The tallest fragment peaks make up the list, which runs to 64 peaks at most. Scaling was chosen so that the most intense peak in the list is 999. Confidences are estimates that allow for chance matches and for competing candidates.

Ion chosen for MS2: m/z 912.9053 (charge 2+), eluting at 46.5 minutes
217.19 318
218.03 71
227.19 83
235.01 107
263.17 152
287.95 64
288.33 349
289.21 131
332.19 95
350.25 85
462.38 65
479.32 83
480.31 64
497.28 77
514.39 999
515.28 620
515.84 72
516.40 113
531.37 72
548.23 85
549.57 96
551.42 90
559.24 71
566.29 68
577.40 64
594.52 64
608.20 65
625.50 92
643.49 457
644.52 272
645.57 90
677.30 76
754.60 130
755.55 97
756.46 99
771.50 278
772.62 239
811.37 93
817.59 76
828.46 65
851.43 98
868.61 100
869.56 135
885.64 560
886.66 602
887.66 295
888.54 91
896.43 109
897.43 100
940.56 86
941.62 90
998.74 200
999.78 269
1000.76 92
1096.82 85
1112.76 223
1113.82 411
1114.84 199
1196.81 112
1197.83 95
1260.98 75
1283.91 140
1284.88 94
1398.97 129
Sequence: TDFDSM[Oxidation]NLNQEPEIR, probability 99%
Mods: oxidation on M6
Formula: C75H117N21O30S
Monoisotopic mass: 1823.7996 Da
Explained intensity: 37%
Bonds covered: 10 of 14
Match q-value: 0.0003
Observed mass: 1823.796 Da
Ion assignments:
217.19 318 b2
218.03 71 unknown
227.19 83 unknown
235.01 107 unknown
263.17 152 unknown
287.95 64 unknown
288.33 349 y2
289.21 131 unknown
332.19 95 unknown
350.25 85 unknown
462.38 65 unknown
479.32 83 b4
480.31 64 unknown
497.28 77 y4-NH3
514.39 999 y4
515.28 620 unknown
515.84 72 unknown
516.40 113 unknown
531.37 72 unknown
548.23 85 b5-H2O
549.57 96 unknown
551.42 90 unknown
559.24 71 unknown
566.29 68 b5
577.40 64 unknown
594.52 64 unknown
608.20 65 unknown
625.50 92 y5-H2O
643.49 457 y5
644.52 272 unknown
645.57 90 unknown
677.30 76 unknown
754.60 130 unknown
755.55 97 unknown
756.46 99 unknown
771.50 278 y6
772.62 239 unknown
811.37 93 unknown
817.59 76 unknown
828.46 65 unknown
851.43 98 unknown
868.61 100 y7-NH3
869.56 135 unknown
885.64 560 y7
886.66 602 unknown
887.66 295 unknown
888.54 91 unknown
896.43 109 unknown
897.43 100 unknown
940.56 86 b8
941.62 90 unknown
998.74 200 y8
999.78 269 unknown
1000.76 92 unknown
1096.82 85 unknown
1112.76 223 y9
1113.82 411 unknown
1114.84 199 unknown
1196.81 112 unknown
1197.83 95 unknown
1260.98 75 unknown
1283.91 140 unknown
1284.88 94 unknown
1398.97 129 unknown

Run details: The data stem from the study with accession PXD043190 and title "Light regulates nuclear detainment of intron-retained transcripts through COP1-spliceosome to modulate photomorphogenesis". Source organism: Arabidopsis thaliana. The sample: genotype: DCS4 overexpression (Flag tag); treatment: immunoprecipitation bait DCS4 (Flag tag). Enzymatic digestion was performed using trypsin. Acquired on Orbitrap Fusion with HCD. Fragments were measured at unit resolution, so match them within 0.5 m/z.